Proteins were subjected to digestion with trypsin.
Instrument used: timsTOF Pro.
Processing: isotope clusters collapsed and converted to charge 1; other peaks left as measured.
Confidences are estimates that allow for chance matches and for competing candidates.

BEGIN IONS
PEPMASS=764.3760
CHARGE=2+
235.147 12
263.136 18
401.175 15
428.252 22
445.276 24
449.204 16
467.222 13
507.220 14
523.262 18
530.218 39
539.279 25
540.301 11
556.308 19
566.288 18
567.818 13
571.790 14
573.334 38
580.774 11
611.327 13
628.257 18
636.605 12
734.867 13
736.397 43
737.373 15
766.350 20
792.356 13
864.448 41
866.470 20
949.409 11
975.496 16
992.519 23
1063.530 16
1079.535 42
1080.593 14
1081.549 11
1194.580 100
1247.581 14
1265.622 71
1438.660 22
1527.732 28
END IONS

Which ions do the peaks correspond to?
445.28: y4, 573.33: y5 +Q, 736.40: y6 +Y, 864.45: y7 +Q, 992.52: y8 +Q, 1079.54: y9 +S, 1194.58: y10 +D, 1265.62: y11 +A, 263.14: b2 +VY, 449.20: b4 +AD, 792.36: b7 +SQQ, 428.25: y4-NH3, 556.31: y5-NH3, 975.50: y8-NH3, 1247.58: y11-H2O, 235.15: a2, 1527.73: precursor, 507.22: internal SQQY

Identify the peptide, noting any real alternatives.
VYADSQQYQQAVK
ID confidence: high

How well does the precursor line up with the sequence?
Error +0.6 ppm vs. calculated m/z 764.3755.